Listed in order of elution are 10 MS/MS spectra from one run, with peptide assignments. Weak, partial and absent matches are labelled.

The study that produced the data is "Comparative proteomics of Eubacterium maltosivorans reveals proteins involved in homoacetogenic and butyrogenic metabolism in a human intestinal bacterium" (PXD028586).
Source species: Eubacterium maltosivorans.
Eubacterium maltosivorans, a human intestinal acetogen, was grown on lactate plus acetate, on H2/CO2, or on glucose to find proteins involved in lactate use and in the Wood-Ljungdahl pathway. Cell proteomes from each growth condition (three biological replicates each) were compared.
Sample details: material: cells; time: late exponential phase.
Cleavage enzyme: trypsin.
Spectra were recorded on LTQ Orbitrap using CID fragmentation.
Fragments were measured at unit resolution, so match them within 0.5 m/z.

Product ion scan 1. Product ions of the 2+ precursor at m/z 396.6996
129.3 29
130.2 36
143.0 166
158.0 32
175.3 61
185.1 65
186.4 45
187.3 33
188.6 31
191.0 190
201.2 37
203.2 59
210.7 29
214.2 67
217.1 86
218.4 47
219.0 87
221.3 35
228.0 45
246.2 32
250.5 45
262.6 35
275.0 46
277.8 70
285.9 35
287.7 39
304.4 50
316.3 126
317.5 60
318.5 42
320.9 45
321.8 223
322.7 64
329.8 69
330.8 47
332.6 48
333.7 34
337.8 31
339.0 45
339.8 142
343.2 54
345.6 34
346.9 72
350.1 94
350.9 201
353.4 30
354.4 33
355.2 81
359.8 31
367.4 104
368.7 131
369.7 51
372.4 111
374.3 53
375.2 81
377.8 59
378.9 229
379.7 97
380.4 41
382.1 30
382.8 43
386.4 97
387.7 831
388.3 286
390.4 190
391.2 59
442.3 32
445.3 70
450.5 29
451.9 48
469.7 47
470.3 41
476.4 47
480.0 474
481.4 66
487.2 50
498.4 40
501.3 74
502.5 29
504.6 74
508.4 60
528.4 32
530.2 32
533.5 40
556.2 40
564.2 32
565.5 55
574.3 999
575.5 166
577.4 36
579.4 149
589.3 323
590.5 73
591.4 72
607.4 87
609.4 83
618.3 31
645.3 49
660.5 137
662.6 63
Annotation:
ion	m/z
y5	589.3
y6	660.5
b2	203.2
b3	316.3
b4	445.3
b5	574.3
b6	645.3
b2-H2O	185.1
precursor-H2O^2	387.7
b5+i	575.5
y5+i	590.5
Suggested sequence: MALEEAK picked at isotope +1
P(correct): 98%
Alternatives: -
Modifications: none; Formula: C33H58N8O12S; Bond coverage: 6 of 6; Residues whose order the peaks leave open: none

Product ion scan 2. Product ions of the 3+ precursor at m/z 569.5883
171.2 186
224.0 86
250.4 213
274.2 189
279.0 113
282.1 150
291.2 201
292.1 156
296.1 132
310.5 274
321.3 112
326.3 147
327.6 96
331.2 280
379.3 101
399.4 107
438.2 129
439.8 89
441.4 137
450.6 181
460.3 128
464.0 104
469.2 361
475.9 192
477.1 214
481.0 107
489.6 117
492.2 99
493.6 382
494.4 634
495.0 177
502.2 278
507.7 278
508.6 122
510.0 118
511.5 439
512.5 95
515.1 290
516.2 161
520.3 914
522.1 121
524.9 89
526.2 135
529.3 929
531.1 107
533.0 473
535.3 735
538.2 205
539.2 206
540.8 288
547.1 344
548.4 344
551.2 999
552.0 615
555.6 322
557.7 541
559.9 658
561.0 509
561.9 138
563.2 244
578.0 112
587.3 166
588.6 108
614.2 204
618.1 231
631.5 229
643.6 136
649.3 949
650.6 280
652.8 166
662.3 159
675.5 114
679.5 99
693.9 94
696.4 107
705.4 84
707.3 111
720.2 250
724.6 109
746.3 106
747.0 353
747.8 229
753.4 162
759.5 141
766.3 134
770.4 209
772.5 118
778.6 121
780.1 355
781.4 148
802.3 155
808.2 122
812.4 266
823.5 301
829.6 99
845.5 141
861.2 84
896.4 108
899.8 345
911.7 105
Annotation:
ion	m/z
y6	649.3
y9^2	469.2
b6^2	321.3
b7	770.4
b9^2	493.6
b10^2	529.3
b15^2	780.1
Suggested sequence: DSSHTIEESADSVNSK picked at isotope +1
P(correct): 95%
Alternatives: -
Modifications: none; Formula: C67H108N20O32; Bond coverage: 5 of 15; Residues whose order the peaks leave open: D1-I6, E8-S9, D11-S15

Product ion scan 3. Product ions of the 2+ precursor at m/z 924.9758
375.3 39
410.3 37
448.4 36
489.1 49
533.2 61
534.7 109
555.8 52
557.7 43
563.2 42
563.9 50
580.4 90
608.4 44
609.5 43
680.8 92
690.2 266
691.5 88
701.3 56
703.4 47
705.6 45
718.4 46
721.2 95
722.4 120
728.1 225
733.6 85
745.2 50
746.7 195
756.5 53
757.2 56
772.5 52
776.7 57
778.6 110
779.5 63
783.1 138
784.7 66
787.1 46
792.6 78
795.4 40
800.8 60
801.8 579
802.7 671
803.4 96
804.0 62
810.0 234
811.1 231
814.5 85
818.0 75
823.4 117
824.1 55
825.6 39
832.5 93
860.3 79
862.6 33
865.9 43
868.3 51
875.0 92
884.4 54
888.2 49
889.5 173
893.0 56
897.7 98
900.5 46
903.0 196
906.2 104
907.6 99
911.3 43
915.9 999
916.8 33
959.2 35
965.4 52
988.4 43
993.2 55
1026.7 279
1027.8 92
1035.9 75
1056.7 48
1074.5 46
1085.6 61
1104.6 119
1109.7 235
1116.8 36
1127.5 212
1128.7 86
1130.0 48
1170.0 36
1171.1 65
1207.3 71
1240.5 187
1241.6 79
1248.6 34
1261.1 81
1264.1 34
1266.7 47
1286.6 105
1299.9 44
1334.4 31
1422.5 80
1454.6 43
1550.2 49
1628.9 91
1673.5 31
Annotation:
ion	m/z
y7	832.5
y8	889.5
y9	1026.7
y10	1127.5
y11	1240.5
y14^2	746.7
b6	608.4
b7	721.2
y7-H2O	814.5
y15-H2O^2	801.8
b7-H2O	703.4
b11-H2O	1085.6
a6	580.4
precursor-H2O^2	915.9
y9+i	1027.8
y10+i	1128.7
y11+i	1241.6
Suggested sequence: LDQGGHLTHGSPVNFLR picked at isotope +1
P(correct): 90%
Alternatives: LDQ[+0.9840]GGHLTHGSPVNFLR, 10%
Modifications: none; Formula: C81H126N26O24; Bond coverage: 6 of 16; Residues whose order the peaks leave open: L1-Q3, G4-H6, S11-R17

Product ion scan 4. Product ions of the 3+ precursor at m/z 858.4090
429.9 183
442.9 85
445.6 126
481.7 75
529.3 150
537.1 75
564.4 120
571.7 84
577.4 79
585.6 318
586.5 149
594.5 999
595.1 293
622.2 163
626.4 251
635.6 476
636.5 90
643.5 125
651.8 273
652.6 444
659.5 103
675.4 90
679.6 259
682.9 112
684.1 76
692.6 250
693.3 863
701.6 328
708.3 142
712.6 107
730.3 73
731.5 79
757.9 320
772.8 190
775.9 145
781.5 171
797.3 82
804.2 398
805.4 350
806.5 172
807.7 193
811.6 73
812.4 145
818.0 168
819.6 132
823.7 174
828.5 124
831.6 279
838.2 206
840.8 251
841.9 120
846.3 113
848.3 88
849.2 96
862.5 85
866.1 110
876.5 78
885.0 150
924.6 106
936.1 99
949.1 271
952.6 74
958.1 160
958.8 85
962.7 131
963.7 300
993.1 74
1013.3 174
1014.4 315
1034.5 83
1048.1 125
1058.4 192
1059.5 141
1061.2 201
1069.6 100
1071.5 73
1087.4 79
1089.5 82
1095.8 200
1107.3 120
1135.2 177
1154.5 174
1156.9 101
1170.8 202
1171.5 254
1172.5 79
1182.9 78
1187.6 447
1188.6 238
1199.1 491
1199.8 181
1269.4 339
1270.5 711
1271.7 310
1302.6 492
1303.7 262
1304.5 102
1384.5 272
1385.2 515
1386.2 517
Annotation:
ion	m/z
y5	675.4
y6	804.2
y8^2	481.7
y10	1187.6
y10^2	594.5
y11	1302.6
y12^2	701.6
y13^2	757.9
y14^2	807.7
y22^2	1171.5
b9	846.3
b20^2	1014.4
y4-NH3	529.3
b9-H2O	828.5
b18-H2O^2	876.5
y10+i	1188.6
y11+i	1303.7
Suggested sequence: CKIVGGCANNVLVDPQTGEELEER
P(correct): 99%
Alternatives: -
Modifications: none; Formula: C106H177N31O39S2; Bond coverage: 11 of 23; Residues whose order the peaks leave open: C1-K2, I3-N9, P15-Q16, T17-G18, L21-R24

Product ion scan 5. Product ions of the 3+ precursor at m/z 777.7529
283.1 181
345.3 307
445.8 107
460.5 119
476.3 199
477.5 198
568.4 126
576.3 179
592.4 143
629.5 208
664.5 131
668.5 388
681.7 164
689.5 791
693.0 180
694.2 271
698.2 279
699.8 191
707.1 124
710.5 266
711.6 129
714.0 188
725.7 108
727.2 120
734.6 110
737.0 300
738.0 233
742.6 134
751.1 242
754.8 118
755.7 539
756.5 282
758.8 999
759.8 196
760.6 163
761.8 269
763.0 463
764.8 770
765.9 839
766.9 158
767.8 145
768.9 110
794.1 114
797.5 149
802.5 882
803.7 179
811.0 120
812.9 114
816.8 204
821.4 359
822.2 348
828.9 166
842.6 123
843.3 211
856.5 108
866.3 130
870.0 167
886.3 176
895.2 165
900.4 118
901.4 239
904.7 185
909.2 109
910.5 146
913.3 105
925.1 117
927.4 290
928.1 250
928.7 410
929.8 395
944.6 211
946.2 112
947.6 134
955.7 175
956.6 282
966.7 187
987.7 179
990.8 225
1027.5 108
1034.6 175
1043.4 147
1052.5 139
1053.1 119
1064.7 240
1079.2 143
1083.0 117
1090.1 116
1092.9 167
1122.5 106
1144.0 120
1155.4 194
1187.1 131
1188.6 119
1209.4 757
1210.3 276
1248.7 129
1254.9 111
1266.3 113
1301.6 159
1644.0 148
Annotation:
ion	m/z
y6	576.3
y7	689.5
y7^2	345.3
y8	802.5
y9	901.4
y16^2	843.3
y21^2	1064.7
b5	476.3
b13	1301.6
b15^2	764.8
b16^2	821.4
b10-H2O or b18^2	927.4
y8+i	803.7
Suggested sequence: AMSDAGLGKNELNKVILVGGSTR picked at isotope +1
P(correct): 55%
Alternatives: AMSDAGLGKN[+0.9840]ELNKVILVGGSTR, 30%

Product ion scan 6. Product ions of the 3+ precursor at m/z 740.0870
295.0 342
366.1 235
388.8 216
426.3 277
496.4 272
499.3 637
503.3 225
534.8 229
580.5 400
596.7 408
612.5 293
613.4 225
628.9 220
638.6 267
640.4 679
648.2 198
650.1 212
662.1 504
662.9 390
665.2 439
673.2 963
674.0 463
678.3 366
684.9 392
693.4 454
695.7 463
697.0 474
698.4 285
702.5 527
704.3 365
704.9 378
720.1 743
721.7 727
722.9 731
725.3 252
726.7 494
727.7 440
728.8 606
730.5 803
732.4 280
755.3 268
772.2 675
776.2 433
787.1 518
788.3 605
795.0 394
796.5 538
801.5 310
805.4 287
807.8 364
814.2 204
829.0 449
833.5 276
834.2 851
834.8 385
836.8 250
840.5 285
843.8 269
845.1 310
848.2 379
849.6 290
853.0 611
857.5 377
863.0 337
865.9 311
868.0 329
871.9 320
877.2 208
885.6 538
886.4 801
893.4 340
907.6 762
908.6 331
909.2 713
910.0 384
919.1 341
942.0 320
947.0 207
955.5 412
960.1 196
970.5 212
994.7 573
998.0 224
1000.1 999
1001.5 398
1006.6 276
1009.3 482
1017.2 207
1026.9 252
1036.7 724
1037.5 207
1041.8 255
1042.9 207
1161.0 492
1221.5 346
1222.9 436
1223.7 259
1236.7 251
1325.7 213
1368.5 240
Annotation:
ion	m/z
y10^2	499.3
y12^2	612.5
y16^2	853.0
y17^2	909.2
y19^2	1009.3
y19^3	673.2
b8	893.4
b9	994.7
b14^2	788.3
b5-H2O	496.4
Suggested sequence: LSVTLIEHTPEPEKLVAAAAK picked at isotope +1
P(correct): 25%
Alternatives: -

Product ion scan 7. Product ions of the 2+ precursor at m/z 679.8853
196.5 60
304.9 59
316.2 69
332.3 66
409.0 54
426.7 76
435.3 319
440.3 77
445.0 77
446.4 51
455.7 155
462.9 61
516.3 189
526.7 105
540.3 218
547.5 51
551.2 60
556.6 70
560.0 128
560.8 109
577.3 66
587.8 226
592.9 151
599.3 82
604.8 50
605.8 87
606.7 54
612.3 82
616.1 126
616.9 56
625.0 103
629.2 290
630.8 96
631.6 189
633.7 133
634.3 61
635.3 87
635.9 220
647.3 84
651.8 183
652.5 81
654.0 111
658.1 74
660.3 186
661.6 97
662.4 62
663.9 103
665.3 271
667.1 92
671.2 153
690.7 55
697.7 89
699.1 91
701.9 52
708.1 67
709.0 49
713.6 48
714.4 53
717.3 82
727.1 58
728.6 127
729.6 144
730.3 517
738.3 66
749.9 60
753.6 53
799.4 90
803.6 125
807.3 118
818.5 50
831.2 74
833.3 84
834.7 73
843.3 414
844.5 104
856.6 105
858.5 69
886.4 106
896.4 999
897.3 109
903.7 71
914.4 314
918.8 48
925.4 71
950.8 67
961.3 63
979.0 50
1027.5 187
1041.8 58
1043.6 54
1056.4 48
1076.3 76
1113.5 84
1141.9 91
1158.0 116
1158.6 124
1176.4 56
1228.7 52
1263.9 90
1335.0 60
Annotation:
ion	m/z
y3	332.3
y5	516.3
y6	629.2
y7	728.6
y8	799.4
y9	896.4
y10	1043.6
y11	1158.6
b3	316.2
b4	462.9
b5	560.0
b7	730.3
b8	843.3
b9	914.4
b10	1027.5
y6-NH3	612.3
y12-NH3	1228.7
b8+i	844.5
y9+i	897.3
Suggested sequence: ISDFPAVLAINKA
P(correct): 99%
Alternatives: -
Modifications: none; Formula: C63H103N15O18; Bond coverage: 9 of 12; Residues whose order the peaks leave open: I1-S2, N11-A13

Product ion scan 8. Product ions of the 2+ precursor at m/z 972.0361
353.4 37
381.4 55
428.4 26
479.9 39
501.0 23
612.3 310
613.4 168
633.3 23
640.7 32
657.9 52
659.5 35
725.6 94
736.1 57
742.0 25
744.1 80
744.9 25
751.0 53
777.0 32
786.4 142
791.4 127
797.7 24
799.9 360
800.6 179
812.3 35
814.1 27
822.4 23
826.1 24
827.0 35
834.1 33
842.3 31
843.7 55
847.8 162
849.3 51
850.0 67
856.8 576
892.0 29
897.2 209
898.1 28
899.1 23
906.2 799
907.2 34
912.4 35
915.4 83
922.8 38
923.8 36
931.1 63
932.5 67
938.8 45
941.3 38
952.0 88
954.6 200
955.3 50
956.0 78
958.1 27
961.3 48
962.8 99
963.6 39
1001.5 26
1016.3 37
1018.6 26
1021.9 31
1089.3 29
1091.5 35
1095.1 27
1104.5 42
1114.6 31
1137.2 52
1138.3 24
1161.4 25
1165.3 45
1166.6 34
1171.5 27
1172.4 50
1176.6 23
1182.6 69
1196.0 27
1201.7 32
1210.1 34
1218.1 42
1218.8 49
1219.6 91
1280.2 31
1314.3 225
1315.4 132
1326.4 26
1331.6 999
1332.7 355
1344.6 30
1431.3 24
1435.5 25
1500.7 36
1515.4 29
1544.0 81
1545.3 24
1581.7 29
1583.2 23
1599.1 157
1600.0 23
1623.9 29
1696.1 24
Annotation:
ion	m/z
y6	612.3
y7	725.6
y11	1182.6
b9	1018.6
b11	1218.8
b12	1331.6
b15	1599.1
b15^2	799.9
b16^2	856.8
b17^2	906.2
b9-NH3	1001.5
b15-NH3	1581.7
b17-H2O^2	897.2
precursor-H2O^2	962.8
b12+i	1332.7
b15+i	1600.0
Suggested sequence: QEGIGYITRAELPAVIVN
P(correct): 99%
Alternatives: -
Modifications: none; Formula: C87H143N23O27; Bond coverage: 7 of 17; Residues whose order the peaks leave open: Q1-I7, T8-R9, A10-E11, P13-V15

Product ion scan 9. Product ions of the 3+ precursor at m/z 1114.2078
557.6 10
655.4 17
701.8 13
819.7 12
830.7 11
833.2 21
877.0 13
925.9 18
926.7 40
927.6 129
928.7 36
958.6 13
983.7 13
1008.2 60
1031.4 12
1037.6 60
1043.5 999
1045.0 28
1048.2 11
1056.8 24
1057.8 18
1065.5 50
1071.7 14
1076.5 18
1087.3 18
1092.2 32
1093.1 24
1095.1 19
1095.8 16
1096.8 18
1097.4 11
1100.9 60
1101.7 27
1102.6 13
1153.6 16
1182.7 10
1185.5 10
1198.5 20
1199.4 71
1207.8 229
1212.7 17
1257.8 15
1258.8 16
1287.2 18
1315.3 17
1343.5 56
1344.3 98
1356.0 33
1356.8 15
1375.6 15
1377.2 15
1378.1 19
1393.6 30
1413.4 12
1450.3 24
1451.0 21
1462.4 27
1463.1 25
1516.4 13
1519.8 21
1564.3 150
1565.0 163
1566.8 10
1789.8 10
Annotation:
ion	m/z
y9	927.6
y26^2	1343.5
y28^2	1450.3
y30^2	1564.3
b12	1199.4
b14	1393.6
b23^2	1207.8
b28^2	1462.4
b29^2	1519.8
y9+i	928.7
Suggested sequence: NVPMNVGGGPLYGHSALGEDYVWPELAVN[+0.9840]GAR
P(correct): 90%
Alternatives: -
Modifications: deamidation on N29; Formula: C149H222N40O46S; Bond coverage: 8 of 31; Residues whose order the peaks leave open: N1-V2, P3-M4, N5-V6, G7-Y12, G13-H14, S15-W23, P24-V28, G30-R32

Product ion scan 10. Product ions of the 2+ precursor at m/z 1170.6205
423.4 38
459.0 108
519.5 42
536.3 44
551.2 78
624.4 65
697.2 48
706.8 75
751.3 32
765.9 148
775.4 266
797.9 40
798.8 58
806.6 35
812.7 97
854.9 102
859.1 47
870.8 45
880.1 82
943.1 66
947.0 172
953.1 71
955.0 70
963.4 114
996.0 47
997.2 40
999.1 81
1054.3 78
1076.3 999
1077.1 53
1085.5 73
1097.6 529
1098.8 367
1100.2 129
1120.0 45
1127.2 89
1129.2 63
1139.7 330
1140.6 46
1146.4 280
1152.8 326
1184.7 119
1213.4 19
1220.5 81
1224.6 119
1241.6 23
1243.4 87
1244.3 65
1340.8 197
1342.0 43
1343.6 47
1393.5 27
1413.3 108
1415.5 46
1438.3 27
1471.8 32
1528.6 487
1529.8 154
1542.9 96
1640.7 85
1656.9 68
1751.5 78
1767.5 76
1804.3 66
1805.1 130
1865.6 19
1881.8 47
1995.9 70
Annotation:
ion	m/z
y4	459.0
y10	1097.6
y13	1340.8
y14	1471.8
y15	1528.6
y20^2	1076.3
b9	999.1
b11	1127.2
b17	1767.5
y10+i	1098.8
y15+i	1529.8
Suggested sequence: TSPYSFQGMGADGLELLLLAKK picked at isotope +1
P(correct): 65%
Alternatives: TSPYSFQ[+0.9840]GMGADGLELLLLAKK, 35%